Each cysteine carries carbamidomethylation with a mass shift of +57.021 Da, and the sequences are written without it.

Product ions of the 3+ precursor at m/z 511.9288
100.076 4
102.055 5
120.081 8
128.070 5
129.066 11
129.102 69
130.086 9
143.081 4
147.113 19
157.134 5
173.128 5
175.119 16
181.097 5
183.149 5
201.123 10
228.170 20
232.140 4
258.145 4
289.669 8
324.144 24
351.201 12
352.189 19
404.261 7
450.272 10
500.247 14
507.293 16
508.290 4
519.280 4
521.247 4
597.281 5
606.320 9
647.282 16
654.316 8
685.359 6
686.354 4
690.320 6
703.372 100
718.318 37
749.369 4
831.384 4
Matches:
* KADGAGM[+15.9949]ALPSDTKR - 0.99
Chemical formula: C62H108N20O23S | Monoisotopic mass: 1532.7617 Da | Precursor error: +1.9 ppm | Bonds covered: 7 of 14 | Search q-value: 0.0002 | Taxon: Marchantia polymorpha | Measured neutral mass: 1532.765 Da | Stretches of unproven order: K1-G6, S11-D12, T13-K14
Peak assignments: [(703.37, "y6"), (718.32, "b8"), (324.14, "b7 2+"), (352.19, "y6 2+"), (647.28, "b7"), (175.12, "y1"), (500.25, "b6"), (129.07, "internal GA"), (606.32, "y5"), (654.32, "b8-CH4SO"), (404.26, "y3"), (690.32, "a8"), (685.36, "y6-H2O")]

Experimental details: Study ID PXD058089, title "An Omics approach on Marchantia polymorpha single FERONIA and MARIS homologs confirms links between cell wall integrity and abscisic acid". The sample originates from Marchantia polymorpha. Conditions of this sample: run type: fraction series; material: thallus with rhizoids; pooled conditions: Tak-1, Tak-2, Mpfer-1, Mpmri-1; extract: strong cation exchange fractionation; fraction: SCX fraction 7. Digestion was done with trypsin. MS instrument: Q Exactive Plus | fragmentation: HCD.